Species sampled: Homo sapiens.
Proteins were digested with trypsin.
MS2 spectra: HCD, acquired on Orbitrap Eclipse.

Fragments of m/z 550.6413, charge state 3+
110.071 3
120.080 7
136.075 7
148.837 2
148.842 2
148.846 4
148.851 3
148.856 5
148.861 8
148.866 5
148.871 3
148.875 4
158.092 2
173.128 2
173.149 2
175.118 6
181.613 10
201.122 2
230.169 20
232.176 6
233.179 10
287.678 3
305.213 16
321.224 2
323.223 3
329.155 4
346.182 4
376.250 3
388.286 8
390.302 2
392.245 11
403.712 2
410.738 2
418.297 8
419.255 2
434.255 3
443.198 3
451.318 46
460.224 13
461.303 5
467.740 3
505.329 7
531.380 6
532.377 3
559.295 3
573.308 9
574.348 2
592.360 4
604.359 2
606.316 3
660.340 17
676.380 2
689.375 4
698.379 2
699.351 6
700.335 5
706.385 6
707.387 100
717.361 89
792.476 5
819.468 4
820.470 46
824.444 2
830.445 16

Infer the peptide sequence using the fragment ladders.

The 3+ precursor at m/z 550.6413 corresponds to a neutral mass of 1648.902 Da.

From the C-terminus, the y series, with water plus one proton (19.018) as its origin:
y1 175.118: +156.100 = R
y3 346.182: +171.064 = tentatively G + N, order unknown
y4 460.224: +114.042 = N
y5 573.308: +113.084 = L/I
y6 660.340: +87.032 = S
y7 717.361: +57.021 = G
y8 830.445: +113.084 = L/I
Remainder from the last y ion to MH+: 819.46 = a stretch of undetermined residues

b ladder from the N-terminus, baseline proton = 1.007:
b1 392.245: +391.238 = S with the terminal +304.21
b2 505.329: +113.084 = L/I
b3 592.360: +87.031 = S
b4 707.387: +115.027 = D
b5 820.470: +113.083 = L/I

Putting the steps together: (+304.21)-SLSDLLGSLN[171.064]R. This is not a full sequence. L stands for leucine or isoleucine, which have the same mass.

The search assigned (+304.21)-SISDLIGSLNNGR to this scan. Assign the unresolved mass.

Gap 171.064 -> NG (171.064)
Calculated mass 1648.907 Da; observed 1648.902 Da.

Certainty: very strong
Fragment ions: y1-NH3 at 158.09; internal-IS-CO at 173.13; y1 at 175.12; internal-IS at 201.12; whole tag at 305.21; y3-NH3 at 329.16; y3 at 346.18; b1 at 392.25; y4-NH3 at 443.20; y4 at 460.22; b2 at 505.33; y5 at 573.31; b3-H2O at 574.35; b3 at 592.36; y6 at 660.34; b4-H2O at 689.38; y7-H2O at 699.35; y7-NH3 at 700.34; b4 at 707.39; y7 at 717.36; a5 at 792.48; b5 at 820.47; y8 at 830.45